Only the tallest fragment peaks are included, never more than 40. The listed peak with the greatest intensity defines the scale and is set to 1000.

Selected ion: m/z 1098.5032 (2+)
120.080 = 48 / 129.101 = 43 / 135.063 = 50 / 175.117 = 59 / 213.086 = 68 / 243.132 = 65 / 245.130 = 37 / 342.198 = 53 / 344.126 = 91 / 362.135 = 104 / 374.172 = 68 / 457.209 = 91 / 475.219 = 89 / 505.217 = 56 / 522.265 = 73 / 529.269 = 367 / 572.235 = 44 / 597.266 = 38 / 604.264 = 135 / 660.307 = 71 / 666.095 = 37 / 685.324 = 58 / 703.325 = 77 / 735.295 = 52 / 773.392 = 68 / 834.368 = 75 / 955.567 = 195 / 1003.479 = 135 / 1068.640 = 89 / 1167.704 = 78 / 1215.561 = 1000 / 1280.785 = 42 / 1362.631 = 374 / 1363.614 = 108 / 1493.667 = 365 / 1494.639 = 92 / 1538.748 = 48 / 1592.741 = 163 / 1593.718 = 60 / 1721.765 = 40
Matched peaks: 120.080 = Imm-F; 175.117 = y1; 213.086 = b2-H2O; 243.132 = int. LE; 245.130 = int. ML; 342.198 = int. LEV; 344.126 = b3-H2O; 362.135 = b3; 374.172 = int. MLE; 457.209 = b4-H2O; 475.219 = b4; 529.269 = y5; 604.264 = b5; 660.307 = y6; 685.324 = b6-H2O; 703.325 = b6; 773.392 = y7; 834.368 = b7; 1003.479 = y9; 1215.561 = y11; 1362.631 = y12; 1493.667 = y13; 1592.741 = y14; 1721.765 = y15
ID: ETMLEVMFPDTELMPGAER
Probability: 99%
Competing matches: none in contention
PTMs: none
Theoretical neutral mass: 2194.9949 Da
Mass error: -1.4 ppm
Intensity explained: 77%
Cleavages seen: 11 of 18
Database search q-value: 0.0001
Species: Marchantia polymorpha
Observed mass: 2194.992 Da
Order not fixed by the main ion series: E1-M3, P9-D10, T11-E12, P15-E18

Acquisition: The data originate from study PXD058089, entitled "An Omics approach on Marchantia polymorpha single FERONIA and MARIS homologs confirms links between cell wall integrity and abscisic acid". In terms of species, the sample is from Marchantia polymorpha. The sample: run type: fraction series; material: thallus with rhizoids; pooled conditions: Tak-1, Tak-2, Mpfer-1, Mpmri-1; extract: strong cation exchange fractionation; fraction: SCX fraction 7. For digestion, trypsin was used. Instrument: Q Exactive Plus; fragmentation: HCD.